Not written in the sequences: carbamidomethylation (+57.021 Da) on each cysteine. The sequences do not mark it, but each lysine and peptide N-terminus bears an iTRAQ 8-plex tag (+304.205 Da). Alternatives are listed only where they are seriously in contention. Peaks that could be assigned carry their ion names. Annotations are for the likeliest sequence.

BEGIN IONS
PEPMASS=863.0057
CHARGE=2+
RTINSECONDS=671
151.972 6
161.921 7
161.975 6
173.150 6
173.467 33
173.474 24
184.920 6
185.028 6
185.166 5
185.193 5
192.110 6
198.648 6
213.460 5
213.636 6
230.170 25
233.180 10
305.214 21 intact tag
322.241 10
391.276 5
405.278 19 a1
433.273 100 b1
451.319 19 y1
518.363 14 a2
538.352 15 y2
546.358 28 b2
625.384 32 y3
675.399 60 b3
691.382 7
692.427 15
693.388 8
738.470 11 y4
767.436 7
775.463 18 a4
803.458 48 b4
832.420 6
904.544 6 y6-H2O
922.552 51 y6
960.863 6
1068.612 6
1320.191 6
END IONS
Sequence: QIEQPSLSSK
Certainty: 99%
PTMs: only the fixed ones
Chemical formula: C61[13C]14H129N19[15N]2O24
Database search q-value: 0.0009
Taxon: Saccharomyces cerevisiae

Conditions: The specimen is from Saccharomyces cerevisiae. Digestion of the proteins employed trypsin. Fragmentation: HCD.